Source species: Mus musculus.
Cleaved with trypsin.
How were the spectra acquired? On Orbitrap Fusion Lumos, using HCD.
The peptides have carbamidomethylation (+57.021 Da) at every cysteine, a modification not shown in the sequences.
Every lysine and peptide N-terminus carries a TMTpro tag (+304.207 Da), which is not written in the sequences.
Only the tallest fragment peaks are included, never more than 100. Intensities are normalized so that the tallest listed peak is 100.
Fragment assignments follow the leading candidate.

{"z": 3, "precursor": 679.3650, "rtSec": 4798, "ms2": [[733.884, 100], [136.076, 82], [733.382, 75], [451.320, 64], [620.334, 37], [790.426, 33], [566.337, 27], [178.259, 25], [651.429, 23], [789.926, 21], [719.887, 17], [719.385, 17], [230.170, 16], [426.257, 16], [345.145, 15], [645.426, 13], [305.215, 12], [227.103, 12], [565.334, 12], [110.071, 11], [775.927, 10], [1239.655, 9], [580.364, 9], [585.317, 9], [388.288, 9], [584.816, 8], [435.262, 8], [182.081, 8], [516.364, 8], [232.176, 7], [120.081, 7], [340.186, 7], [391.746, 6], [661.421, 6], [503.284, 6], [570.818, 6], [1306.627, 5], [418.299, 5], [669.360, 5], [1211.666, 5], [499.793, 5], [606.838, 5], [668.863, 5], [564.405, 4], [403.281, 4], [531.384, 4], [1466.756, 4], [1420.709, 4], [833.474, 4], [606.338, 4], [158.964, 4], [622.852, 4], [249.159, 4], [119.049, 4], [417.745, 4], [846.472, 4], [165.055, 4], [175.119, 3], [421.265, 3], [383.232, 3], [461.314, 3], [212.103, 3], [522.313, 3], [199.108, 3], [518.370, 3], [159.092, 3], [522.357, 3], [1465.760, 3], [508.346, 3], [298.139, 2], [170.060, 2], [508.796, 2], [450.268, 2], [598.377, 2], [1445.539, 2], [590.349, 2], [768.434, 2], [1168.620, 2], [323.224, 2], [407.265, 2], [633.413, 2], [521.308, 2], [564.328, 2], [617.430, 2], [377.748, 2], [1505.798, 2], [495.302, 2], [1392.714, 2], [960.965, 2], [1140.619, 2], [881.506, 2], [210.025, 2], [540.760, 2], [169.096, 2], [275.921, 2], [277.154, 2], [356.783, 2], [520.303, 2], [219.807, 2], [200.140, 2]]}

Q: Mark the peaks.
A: {"110.071": "Imm-H", "120.081": "Imm-F", "136.076": "Imm-Y", "182.081": "y1", "298.139": "int(APE)", "305.215": "intact tag", "340.186": "int(PEL)", "345.145": "y2", "461.314": "b1", "503.284": "b5++", "580.364": "b2-H2O", "584.816": "b6++", "585.317": "b6++ isotope", "598.377": "b2", "620.334": "b7++", "668.863": "b8++", "669.360": "b8++ isotope", "733.382": "b9++", "733.884": "b9++ isotope", "789.926": "b10++", "790.426": "b10++ isotope", "846.472": "b11++", "1168.620": "b6", "1211.666": "a7", "1239.655": "b7", "1465.760": "b9", "1466.756": "b9 isotope"}

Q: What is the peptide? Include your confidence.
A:
* RHPYFYAPELLYY (prob. 90%)

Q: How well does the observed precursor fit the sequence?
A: Expected m/z 679.3582; deviation +10.0 ppm.